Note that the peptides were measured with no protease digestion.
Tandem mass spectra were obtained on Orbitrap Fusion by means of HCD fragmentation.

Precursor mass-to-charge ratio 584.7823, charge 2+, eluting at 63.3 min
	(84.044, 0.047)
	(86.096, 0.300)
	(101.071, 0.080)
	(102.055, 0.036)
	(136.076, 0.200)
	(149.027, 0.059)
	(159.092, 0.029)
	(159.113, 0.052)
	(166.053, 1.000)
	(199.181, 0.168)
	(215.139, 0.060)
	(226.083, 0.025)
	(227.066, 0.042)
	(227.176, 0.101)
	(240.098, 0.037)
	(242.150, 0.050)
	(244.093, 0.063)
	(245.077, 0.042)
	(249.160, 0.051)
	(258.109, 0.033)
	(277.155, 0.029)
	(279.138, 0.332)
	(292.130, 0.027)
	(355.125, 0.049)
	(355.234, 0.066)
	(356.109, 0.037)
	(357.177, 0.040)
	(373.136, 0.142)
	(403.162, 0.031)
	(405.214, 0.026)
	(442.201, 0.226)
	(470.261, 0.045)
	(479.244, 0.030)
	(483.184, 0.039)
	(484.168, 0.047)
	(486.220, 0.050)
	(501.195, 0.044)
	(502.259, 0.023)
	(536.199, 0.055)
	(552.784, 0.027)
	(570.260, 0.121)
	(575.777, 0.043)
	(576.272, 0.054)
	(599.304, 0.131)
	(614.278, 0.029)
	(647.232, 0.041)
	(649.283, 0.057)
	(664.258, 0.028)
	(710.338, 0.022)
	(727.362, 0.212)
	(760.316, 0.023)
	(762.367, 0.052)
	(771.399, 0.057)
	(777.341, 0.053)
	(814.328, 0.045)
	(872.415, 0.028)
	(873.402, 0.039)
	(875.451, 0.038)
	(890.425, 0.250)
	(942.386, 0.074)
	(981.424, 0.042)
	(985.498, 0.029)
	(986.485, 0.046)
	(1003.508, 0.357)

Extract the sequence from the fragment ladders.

The uncharged mass of the precursor at m/z 584.7823 (2+) is 1167.550 Da.

y series, reading in from the C-terminus, initial value water plus a proton (19.018):
y1 166.053: +147.035 = M(+15.99)
y2 279.138: +113.085 = L/I
y3 442.201: +163.063 = Y
y4 570.260: +128.059 = Q
y6 814.328: +244.068 = a gap consistent with D + E
y7 942.386: +128.058 = Q
Subtracting the last y ion from MH+: 226.17 = perhaps L/I + L/I

Here is the b series, read from the N-terminus and starting from a proton (1.007):
b2 227.176: +226.169 = perhaps L/I + L/I
b3 355.234: +128.058 = Q
b4 470.261: +115.027 = D
b5 599.304: +129.043 = E
b6 727.362: +128.058 = Q
b7 890.425: +163.063 = Y
b8 1003.508: +113.083 = L/I
Delta mass, final b ion to full peptide (MH+ minus water): 147.04 = M(+15.99)

So far the sequence reads [226.169]QDEQYLM[+15.9949], with masses in place of the unread parts. L = Leu or Ile.

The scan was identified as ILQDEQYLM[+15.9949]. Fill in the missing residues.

IL weighs 226.168, for the gap of 226.169.
Whole peptide: calculated 1167.548 Da, measured 1167.550.

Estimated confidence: firm
Matched peaks:
mz,ion
84.044,immonium E-H2O
86.096,immonium L/I
101.071,immonium Q
102.055,immonium E
136.076,immonium Y
166.053,y1
199.181,a2
215.139,y2-CH4SO
227.066,int DE-H2O
227.176,b2
240.098,int EQ-H2O
242.150,int LQ
244.093,int QD
245.077,int DE
249.160,int YL-CO
258.109,int EQ
277.155,int YL
279.138,y2
292.130,int QY
355.125,int QDE-H2O
355.234,b3
357.177,int LQD
373.136,int QDE
405.214,int QYL
442.201,y3
470.261,b4
486.220,int LQDE
501.195,int QDEQ
536.199,int DEQY
552.784,p-CH4SO(2+)
570.260,y4
575.777,p-H2O(2+)
576.272,p-NH3(2+)
599.304,b5
710.338,b6-NH3
727.362,b6
814.328,y6
872.415,b7-H2O
873.402,b7-NH3
890.425,b7
942.386,y7
985.498,b8-H2O
986.485,b8-NH3
1003.508,b8